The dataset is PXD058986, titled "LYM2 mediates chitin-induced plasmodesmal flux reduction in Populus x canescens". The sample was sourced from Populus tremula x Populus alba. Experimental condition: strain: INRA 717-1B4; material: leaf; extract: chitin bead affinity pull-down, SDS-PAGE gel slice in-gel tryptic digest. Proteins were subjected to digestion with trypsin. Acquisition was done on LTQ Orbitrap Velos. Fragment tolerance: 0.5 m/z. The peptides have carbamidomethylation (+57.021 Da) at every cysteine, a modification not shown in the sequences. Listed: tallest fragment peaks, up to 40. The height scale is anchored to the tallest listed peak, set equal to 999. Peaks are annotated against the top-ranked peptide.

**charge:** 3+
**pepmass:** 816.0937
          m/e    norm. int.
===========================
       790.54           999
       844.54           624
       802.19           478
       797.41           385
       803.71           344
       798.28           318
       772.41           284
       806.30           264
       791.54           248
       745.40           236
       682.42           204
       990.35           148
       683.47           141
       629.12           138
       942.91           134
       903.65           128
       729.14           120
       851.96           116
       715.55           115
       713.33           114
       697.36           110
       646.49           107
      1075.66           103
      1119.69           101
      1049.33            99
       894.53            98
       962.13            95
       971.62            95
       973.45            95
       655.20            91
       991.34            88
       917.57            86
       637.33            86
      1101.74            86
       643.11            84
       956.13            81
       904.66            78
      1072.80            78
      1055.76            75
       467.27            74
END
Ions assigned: y6 (790.54); b7 (844.54); y14++ (802.19); b14++ (772.41); y6 13C (791.54); b6 (745.40); b11++ (629.12); y7 (903.65); b5 (646.49); y9 (1119.69); y7 13C (904.66); y3 (467.27)
Assignment: VWVM[Oxidation]NVVPIDSADTLPIIYER
Certainty: 90%
PTMs: oxidation on M4
Precursor mass error: -0.9 ppm
Share of listed intensity explained: 48%
Bond coverage: 8 of 20
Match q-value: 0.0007
Observed mass: 2445.259 Da